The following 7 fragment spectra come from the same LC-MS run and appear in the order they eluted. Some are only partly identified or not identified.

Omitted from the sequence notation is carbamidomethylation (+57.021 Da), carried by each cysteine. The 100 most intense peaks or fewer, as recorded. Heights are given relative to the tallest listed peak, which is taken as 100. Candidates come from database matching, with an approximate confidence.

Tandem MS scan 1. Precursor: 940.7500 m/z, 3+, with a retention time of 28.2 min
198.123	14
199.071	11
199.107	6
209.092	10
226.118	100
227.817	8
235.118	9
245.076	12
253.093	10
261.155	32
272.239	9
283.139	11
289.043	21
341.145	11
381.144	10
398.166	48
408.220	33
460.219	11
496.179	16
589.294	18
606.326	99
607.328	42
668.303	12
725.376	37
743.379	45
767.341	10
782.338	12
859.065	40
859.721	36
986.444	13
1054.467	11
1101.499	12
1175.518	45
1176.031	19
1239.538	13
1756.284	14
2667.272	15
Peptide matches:
1) EDPQGDAAQKTDTSHHDQDHPTFNK picked at isotope +1 (confidence 90%)
Explained intensity: 74%
Observed mass: 2819.228 Da (M+1 peak)
Fragment assignments: 198.123 -> internal PQ-CO | 199.107 -> internal PT | 226.118 -> internal PQ | 235.118 -> internal HP | 245.076 -> b2+ | 253.093 -> internal HD | 261.155 -> y2+ | 283.139 -> internal PQG | 341.145 -> internal DPQ | 398.166 -> internal DPQG | 408.220 -> y3+ | 460.219 -> internal PTFN | 496.179 -> internal HDQD | 589.294 -> y5-NH3+ | 606.326 -> y5+ | 607.328 -> y5+ isotope | 725.376 -> y6-H2O+ | 743.379 -> y6+ | 782.338 -> y13++ | 986.444 -> y8+ | 1101.499 -> y9+ | 1175.518 -> y21++ | 1239.538 -> y22++

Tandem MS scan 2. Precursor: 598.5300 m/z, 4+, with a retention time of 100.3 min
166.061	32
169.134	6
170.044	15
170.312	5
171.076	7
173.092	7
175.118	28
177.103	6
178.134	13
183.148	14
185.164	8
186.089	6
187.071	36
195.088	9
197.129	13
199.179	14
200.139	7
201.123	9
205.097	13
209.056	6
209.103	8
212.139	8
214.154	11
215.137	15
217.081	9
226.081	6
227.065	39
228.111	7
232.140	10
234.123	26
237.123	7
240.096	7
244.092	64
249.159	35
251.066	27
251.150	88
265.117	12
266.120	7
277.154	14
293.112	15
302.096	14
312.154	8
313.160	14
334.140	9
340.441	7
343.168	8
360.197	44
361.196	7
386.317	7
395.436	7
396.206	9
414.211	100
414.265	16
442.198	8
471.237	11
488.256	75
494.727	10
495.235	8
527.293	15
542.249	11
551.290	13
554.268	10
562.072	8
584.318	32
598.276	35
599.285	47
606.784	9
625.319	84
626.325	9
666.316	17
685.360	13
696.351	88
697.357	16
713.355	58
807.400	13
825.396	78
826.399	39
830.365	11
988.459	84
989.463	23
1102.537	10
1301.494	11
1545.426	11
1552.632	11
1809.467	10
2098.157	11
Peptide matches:
1) LHYLGEFGEDQ[Deamidated]IYEAHQQGR (confidence 65%)
2) LHYLGEFGEDQIYEAHQQGR picked at isotope +1 (confidence 35%)
Observed mass: 2390.091 Da
Fragment assignments for the leading candidate: 175.118 -> y1+ | 177.103 -> internal FG-CO | 186.089 -> internal QG | 187.071 -> internal GE | 205.097 -> internal FG | 209.103 -> internal AH | 232.140 -> y2+ | 249.159 -> internal YL-CO | 251.150 -> b2+ | 265.117 -> internal YE-CO | 277.154 -> internal YL | 293.112 -> internal YE | 302.096 -> internal GED | 313.160 -> y5++ | 334.140 -> internal GEF | 343.168 -> y3-NH3+ | 360.197 -> y3+ | 396.206 -> b3-H2O+ | 414.211 -> b3+ | 471.237 -> y4-NH3+ | 488.256 -> y4+ | 494.727 -> y8++ | 527.293 -> b4+ | 584.318 -> b5+ | 606.784 -> y10-H2O++ | 625.319 -> y5+ | 626.325 -> y5+ isotope | 685.360 -> a6+ | 696.351 -> y6+ | 697.357 -> y6+ isotope | 713.355 -> b6+ | 825.396 -> y7+ | 826.399 -> y7+ isotope | 988.459 -> y8+ | 989.463 -> y8+ isotope

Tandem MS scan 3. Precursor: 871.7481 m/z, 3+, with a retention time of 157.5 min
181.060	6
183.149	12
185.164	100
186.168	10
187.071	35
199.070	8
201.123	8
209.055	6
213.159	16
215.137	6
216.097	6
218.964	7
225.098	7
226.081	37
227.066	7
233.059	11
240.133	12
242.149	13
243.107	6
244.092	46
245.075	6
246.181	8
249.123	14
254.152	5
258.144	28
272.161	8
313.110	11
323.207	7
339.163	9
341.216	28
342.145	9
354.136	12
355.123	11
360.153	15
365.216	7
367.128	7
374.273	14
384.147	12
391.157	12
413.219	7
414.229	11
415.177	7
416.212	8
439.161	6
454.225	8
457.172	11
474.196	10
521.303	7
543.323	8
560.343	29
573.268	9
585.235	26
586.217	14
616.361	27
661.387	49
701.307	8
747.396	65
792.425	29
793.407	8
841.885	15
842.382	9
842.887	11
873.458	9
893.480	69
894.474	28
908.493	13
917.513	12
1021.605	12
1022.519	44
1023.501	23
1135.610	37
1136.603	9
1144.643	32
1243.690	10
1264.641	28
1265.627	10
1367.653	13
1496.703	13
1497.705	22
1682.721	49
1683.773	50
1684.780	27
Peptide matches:
1) [Acetyl]-IQNEFTVGEECELETMTGEKVK (confidence 90%)
Explained intensity: 28%
Observed mass: 2612.222 Da
Fragment assignments: 240.133 -> internal TVG-H2O | 246.181 -> y2+ | 258.144 -> internal TVG | 272.161 -> y5-NH3++ | 374.273 -> y3+ | 416.212 -> internal TGEK | 543.323 -> y5-NH3+ | 560.343 -> y5+ | 661.387 -> y6+ | 792.425 -> y7+ | 841.885 -> y14++ | 842.382 -> y14++ isotope | 842.887 -> y14++ 2nd isotope | 893.480 -> y8+ | 1022.519 -> y9+ | 1135.610 -> y10+ | 1264.641 -> y11+

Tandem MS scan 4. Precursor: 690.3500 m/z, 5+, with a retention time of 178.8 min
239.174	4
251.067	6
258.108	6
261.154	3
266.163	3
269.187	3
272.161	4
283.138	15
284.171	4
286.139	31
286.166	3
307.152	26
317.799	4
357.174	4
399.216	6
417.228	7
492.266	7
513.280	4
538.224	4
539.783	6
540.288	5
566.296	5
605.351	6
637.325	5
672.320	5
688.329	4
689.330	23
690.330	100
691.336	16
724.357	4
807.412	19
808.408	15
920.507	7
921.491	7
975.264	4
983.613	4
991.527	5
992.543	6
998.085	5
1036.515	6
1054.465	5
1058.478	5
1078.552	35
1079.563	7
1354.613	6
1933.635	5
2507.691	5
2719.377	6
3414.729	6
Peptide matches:
1) HGKKVADALTN[Deamidated]AVAHVDDMPNALSALSDLHAHK (confidence 70%)
2) HGKKVADALTNAVAHVDDMPN[Deamidated]ALSALSDLHAHK (confidence 15%)
Observed mass: 3446.714 Da
Fragment assignments for the leading candidate: 258.108 -> internal ADA | 266.163 -> y2-H2O+ | 272.161 -> internal ALS | 283.138 -> internal PNA | 284.171 -> y2+ | 286.139 -> internal VAD | 357.174 -> internal VADA | 492.266 -> y4+ | 539.783 -> y10++ | 540.288 -> y10++ isotope | 605.351 -> y5+ | 807.412 -> y7+ | 808.408 -> y7+ isotope | 991.527 -> y9+ | 1036.515 -> b20++ | 1078.552 -> y10+ | 1079.563 -> y10+ isotope

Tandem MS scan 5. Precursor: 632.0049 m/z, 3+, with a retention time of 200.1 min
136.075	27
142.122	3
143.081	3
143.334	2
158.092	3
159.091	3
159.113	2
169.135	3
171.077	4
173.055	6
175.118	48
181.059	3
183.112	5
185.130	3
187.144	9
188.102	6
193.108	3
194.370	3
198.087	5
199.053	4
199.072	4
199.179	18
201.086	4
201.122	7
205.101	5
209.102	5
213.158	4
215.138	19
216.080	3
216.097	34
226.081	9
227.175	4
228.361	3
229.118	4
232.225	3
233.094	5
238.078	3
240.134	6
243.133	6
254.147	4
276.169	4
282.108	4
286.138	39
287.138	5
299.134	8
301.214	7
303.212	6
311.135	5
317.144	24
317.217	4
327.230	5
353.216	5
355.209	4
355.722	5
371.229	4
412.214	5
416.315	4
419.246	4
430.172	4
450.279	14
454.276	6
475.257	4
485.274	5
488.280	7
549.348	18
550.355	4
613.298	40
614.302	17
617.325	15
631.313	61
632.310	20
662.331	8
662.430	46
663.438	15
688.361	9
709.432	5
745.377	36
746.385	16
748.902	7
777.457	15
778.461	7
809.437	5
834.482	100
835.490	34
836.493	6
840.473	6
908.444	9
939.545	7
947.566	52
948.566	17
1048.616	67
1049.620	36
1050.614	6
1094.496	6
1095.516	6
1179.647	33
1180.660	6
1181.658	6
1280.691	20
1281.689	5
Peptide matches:
1) GDIITNTMTLGDIVFKR (confidence 99%)
Explained intensity: 62%
Observed mass: 1892.993 Da
Fragment assignments: 158.092 -> y1-NH3+ | 173.055 -> b2+ | 175.118 -> y1+ | 187.144 -> internal IT-CO | 188.102 -> internal TN-CO | 198.087 -> internal TN-H2O | 199.179 -> internal II-CO | 201.122 -> internal DI-CO | 205.101 -> internal TM-CO | 213.158 -> internal IV | 215.138 -> internal IT | 216.097 -> internal TN | 227.175 -> internal II | 229.118 -> internal DI | 233.094 -> internal TM | 276.169 -> internal FK | 286.138 -> b3+ | 287.138 -> b3+ isotope | 299.134 -> internal TNT-H2O | 303.212 -> y2+ | 317.144 -> internal TNT | 450.279 -> y3+ | 549.348 -> y4+ | 550.355 -> y4+ isotope | 662.430 -> y5+ | 663.438 -> y5+ isotope | 777.457 -> y6+ | 778.461 -> y6+ isotope | 834.482 -> y7+ | 835.490 -> y7+ isotope | 836.493 -> y7+ 2nd isotope | 947.566 -> y8+ | 948.566 -> y8+ isotope | 1048.616 -> y9+ | 1049.620 -> y9+ isotope | 1050.614 -> y9+ 2nd isotope | 1179.647 -> y10+ | 1180.660 -> y10+ isotope | 1181.658 -> y10+ 2nd isotope | 1280.691 -> y11+ | 1281.689 -> y11+ isotope

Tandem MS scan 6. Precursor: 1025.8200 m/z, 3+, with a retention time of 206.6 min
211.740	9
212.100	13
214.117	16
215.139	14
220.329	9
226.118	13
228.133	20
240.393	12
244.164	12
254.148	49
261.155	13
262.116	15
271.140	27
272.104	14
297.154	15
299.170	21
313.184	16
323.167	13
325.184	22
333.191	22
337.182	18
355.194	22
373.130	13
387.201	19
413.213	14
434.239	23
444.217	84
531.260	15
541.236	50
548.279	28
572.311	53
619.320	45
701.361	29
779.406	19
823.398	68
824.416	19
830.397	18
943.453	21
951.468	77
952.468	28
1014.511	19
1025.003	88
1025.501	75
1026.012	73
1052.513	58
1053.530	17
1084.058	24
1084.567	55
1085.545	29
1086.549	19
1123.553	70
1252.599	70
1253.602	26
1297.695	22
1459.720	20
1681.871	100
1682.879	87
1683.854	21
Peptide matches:
1) GNFNGLEGDDFKTASGLVEATGAGFANTWK picked at isotope +1 (confidence 80%)
2) GNFN[Deamidated]GLEGDDFKTASGLVEATGAGFANTWK (confidence 10%)
Observed mass: 3074.438 Da (M+1 peak)
Fragment assignments for the leading candidate: 333.191 -> y2+ | 434.239 -> y3+ | 531.260 -> y4-NH3+ | 548.279 -> y4+ | 619.320 -> y5+ | 951.468 -> y9+ | 952.468 -> y9+ isotope | 1052.513 -> y10+ | 1123.553 -> y11+ | 1252.599 -> y12+ | 1253.602 -> y12+ isotope

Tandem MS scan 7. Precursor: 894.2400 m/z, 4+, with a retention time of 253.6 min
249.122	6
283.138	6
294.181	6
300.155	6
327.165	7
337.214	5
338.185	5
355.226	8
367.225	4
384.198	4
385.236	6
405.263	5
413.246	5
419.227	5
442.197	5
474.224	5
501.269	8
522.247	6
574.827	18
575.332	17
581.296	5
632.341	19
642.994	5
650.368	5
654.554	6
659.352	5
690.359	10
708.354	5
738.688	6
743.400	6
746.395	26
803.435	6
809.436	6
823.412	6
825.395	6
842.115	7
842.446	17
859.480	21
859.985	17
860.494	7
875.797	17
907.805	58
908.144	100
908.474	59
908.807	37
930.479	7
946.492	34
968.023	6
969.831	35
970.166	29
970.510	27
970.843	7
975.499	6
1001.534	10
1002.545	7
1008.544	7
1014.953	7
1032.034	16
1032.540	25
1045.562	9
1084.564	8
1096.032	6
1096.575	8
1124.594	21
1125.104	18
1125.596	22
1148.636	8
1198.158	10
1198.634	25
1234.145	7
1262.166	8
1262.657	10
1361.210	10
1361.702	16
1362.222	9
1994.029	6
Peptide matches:
1) GKVRLLADPTGAFGKETDLLLDDSLVSIFGNRR (confidence 90%)
Explained intensity: 60%
Observed mass: 3572.931 Da
Fragment assignments: 300.155 -> internal LAD | 327.165 -> internal PTGA | 574.827 -> y10++ | 575.332 -> y10++ isotope | 632.341 -> y11++ | 746.395 -> y13++ | 809.436 -> b23+++ | 859.480 -> y15++ | 859.985 -> y15++ isotope | 860.494 -> y15++ 2nd isotope | 907.805 -> y25+++ | 908.144 -> y25+++ isotope | 908.474 -> y25+++ 2nd isotope | 908.807 -> y25+++ 3rd isotope | 969.831 -> y27+++ | 970.166 -> y27+++ isotope | 1032.034 -> y18++ | 1032.540 -> y18++ isotope | 1124.594 -> y20++ | 1125.104 -> y20++ isotope | 1125.596 -> y20++ 2nd isotope | 1148.636 -> y10+ | 1262.166 -> y23++ | 1262.657 -> y23++ isotope | 1361.210 -> y25++ | 1361.702 -> y25++ isotope

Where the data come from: The sample was prepared from Homo sapiens. Fragmentation was done with HCD.